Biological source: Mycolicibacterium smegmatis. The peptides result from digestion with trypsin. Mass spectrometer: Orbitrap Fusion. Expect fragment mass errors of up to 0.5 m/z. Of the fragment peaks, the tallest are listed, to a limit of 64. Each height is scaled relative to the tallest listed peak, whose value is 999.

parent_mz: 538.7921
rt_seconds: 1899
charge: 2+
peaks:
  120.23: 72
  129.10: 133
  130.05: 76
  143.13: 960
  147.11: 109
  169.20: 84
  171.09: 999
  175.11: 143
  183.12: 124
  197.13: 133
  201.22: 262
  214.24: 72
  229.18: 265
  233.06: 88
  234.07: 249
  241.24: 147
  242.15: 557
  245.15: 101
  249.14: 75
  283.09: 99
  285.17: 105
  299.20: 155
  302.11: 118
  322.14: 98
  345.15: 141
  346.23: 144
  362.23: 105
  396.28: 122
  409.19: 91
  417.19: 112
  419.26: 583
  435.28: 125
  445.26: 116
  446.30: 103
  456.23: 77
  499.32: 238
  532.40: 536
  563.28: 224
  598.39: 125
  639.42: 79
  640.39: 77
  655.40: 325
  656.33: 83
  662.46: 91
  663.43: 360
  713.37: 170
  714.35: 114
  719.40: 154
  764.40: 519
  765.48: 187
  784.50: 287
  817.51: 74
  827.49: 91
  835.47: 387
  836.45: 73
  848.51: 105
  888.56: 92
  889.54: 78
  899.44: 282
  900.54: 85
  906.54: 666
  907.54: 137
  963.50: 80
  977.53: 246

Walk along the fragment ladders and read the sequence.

Neutral mass 1075.570 Da (precursor m/z 538.7921, 2+).

y series, C-terminal end first, starting from the mass of water plus a proton (19.018):
y1 147.11: +128.09 = K/Q
y2 234.07: +86.96 = S
y3 362.23: +128.16 = K/Q
y4 419.26: +57.03 = G
y5 532.40: +113.14 = L/I
y6 663.43: +131.03 = M
y7 764.40: +100.97 = T
y8 835.47: +71.07 = A
y9 906.54: +71.07 = A
y10 977.53: +70.99 = A
Gap from the last y ion to MH+: 99.05 = V

b series, N-terminal end first, starting from the mass of a proton (1.007):
b2 171.09: +170.08 = possibly A + V, or G + L/I
b3 242.15: +71.06 = A

For the matched peptide, VAAATMLGQSK, the calculated mass is 1075.570 Da. The masses do not tell L from I or K from Q, so that choice is not read from the ladders.

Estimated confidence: 99%
Marked peaks:
y1-H2O	129.10
a2	143.13
y1	147.11
b2	171.09
a3	214.24
y2	234.07
b3	242.15
a4	285.17
y3	362.23
b5-H2O	396.28
y4	419.26
y5	532.40
y6	663.43
y7	764.40
y7 M+1	765.48
y8-H2O	817.51
y8	835.47
y8 M+1	836.45
y9	906.54
y9 M+1	907.54
y10	977.53